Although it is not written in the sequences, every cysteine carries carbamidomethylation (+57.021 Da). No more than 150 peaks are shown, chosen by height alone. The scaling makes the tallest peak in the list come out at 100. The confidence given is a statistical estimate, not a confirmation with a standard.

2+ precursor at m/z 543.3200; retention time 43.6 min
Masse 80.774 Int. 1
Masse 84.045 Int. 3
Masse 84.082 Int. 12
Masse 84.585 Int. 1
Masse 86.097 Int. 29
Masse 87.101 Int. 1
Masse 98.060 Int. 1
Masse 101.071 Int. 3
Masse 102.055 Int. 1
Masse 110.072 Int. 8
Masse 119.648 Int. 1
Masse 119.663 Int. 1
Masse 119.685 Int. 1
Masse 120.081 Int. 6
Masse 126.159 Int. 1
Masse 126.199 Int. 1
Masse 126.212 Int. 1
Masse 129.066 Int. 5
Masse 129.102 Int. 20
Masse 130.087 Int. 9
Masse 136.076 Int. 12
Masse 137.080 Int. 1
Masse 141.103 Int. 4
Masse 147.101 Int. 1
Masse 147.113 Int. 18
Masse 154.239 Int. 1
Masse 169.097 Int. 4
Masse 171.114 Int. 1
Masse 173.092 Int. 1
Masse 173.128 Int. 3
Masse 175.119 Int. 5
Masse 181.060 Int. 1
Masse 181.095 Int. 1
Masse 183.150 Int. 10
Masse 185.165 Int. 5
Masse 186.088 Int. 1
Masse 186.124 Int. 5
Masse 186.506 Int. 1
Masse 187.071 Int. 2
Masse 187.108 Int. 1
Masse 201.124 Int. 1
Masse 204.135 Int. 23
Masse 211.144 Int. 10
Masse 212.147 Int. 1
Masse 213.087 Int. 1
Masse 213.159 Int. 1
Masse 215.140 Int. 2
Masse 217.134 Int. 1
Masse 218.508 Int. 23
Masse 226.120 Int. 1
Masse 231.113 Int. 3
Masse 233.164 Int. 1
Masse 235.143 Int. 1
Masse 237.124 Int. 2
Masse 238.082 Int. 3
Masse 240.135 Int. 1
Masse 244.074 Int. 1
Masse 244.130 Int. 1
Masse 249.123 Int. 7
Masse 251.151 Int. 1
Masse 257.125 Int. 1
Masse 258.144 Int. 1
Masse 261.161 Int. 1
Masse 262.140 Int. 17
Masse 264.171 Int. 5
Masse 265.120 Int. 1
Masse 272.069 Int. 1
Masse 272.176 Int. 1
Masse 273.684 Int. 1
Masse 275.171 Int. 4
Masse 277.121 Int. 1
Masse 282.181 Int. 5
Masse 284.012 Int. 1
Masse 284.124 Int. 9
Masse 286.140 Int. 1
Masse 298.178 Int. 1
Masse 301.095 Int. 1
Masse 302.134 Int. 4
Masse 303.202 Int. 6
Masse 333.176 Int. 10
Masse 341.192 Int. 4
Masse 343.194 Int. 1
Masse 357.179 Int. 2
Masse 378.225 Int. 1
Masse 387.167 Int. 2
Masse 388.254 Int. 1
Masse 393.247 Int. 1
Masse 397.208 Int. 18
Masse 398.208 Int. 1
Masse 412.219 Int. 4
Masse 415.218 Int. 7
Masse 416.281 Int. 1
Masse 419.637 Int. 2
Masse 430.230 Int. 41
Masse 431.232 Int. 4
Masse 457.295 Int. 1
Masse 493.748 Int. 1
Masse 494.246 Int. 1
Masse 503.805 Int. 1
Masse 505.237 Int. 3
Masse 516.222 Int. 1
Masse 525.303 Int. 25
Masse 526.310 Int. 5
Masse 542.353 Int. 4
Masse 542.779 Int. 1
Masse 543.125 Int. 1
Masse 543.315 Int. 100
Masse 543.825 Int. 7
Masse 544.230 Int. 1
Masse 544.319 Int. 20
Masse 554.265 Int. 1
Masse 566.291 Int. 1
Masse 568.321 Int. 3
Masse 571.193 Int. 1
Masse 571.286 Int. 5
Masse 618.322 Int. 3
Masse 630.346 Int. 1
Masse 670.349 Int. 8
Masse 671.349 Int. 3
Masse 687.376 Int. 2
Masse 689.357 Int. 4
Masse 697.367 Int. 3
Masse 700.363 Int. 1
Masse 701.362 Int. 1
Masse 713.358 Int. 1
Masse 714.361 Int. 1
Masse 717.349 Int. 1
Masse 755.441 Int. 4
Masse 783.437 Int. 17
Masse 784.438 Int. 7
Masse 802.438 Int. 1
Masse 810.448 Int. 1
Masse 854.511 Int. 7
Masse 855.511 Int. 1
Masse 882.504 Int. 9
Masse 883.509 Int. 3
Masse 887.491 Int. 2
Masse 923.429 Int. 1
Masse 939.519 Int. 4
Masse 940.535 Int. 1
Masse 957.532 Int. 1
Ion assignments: 84.045 immonium E-H2O | 84.082 immonium K-NH3 | 86.097 immonium L/I | 87.101 immonium L/I iso1 | 102.055 immonium E | 129.102 y1-H2O+ | 130.087 y1-NH3+ | 147.113 y1+ | 186.124 y2-H2O+ | 187.108 y2-NH3+ | 204.135 y2+ | 286.140 b5++ | 303.202 y3+ | 416.281 y4+ | 457.295 y8++ | 543.315 precursor++ | 554.265 b5-NH3+ | 571.286 b5+ | 670.349 b6+ | 671.349 b6+ iso1 | 755.441 a7+ | 783.437 b7+ | 784.438 b7+ iso1 | 854.511 a8+ | 855.511 a8+ iso1 | 882.504 b8+ | 883.509 b8+ iso1 | 939.519 b9+
Candidate peptides:
1. GDRIEVLVGK (98%)
Modifications: none
Elemental formula: C47H84N14O15
Mass error: +1.3 ppm
Intensity explained: 43%
Cleavages seen: 6 of 9
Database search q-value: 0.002
Protein match: Large ribosomal subunit protein uL24m (mRpL24, Q9VMY1)
Protein positions: 87-96
Species: Drosophila melanogaster

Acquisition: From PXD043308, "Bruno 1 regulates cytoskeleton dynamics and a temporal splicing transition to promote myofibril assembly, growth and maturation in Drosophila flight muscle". The material is from Drosophila melanogaster. The sample: material: flight muscle. Proteins were cut into peptides with trypsin. MS2 spectra: HCD, acquired on Q Exactive HF.